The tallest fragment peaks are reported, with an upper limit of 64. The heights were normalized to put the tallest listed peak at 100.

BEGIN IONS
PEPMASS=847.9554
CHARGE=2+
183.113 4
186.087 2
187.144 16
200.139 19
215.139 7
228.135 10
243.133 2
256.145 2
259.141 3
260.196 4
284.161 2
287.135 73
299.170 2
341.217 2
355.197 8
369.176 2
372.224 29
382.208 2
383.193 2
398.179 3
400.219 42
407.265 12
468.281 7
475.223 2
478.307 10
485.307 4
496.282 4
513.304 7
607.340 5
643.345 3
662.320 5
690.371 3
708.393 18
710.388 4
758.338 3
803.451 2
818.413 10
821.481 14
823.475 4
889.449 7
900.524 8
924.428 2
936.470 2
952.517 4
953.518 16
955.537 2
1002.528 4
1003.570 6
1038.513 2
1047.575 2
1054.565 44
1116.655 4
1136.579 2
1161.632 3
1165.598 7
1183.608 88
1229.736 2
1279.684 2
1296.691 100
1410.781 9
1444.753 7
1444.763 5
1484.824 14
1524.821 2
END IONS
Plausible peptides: {"TANIIETMITEAFLK": "confident, 99%"}
Modifications: none
Molecular formula: C76H127N17O24S
Precursor mass error: +0.1 ppm
Bond coverage: 10 of 14
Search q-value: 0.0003
Observed mass: 1693.896 Da
Assigned peaks:
260.196 → y2
407.265 → y3
478.307 → y4
607.340 → y5
708.393 → y6
821.481 → y7
952.517 → y8
287.135 → b3
400.219 → b4
513.304 → b5
382.208 → b4-H2O
383.193 → b4-NH3
496.282 → b5-NH3
259.141 → a3
372.224 → a4
485.307 → a5
299.170 → int ANI
341.217 → int NII
475.223 → int IETM

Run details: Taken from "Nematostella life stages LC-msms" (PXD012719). Taxon: Nematostella vectensis. The proteins were cleaved with trypsin. Tandem mass spectra were obtained on Q Exactive. Note that fragments of known charge are reported as if singly charged.